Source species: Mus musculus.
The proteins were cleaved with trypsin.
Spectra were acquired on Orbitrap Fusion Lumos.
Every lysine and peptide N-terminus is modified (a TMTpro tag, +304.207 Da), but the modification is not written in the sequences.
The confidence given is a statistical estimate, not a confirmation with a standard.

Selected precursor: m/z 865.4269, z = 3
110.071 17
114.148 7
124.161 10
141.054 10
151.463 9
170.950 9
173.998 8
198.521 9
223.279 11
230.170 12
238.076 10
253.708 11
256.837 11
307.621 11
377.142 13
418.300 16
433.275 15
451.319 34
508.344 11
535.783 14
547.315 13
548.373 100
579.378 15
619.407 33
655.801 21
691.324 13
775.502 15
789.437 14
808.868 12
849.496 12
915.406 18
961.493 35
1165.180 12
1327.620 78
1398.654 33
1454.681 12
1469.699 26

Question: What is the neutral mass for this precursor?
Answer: 2593.259 Da, where the mass equals 3 times (m/z − 1.00728).

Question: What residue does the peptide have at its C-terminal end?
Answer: K (lysine).

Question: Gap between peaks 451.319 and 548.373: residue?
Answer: A gap of 97.054 fits proline (P), residue mass 97.053.

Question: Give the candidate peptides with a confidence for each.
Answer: QNLEGDHNDAAM(+15.99)ETEAPK (high)

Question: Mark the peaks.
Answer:
451.32  y1
548.37  y2
619.41  y3
849.50  y5
433.28  b1
547.32  b2
789.44  b4
961.49  b6
1327.62  b9
1398.65  b10
1469.70  b11
808.87  b12^2
655.80  b9-NH3^2
691.32  b10-NH3^2
915.41  b14-NH3^2
110.07  imm H

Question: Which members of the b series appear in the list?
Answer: b1, b2, b4, b6, b9, b10, b11 and b12.

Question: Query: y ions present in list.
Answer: y1, y2, y3 and y5.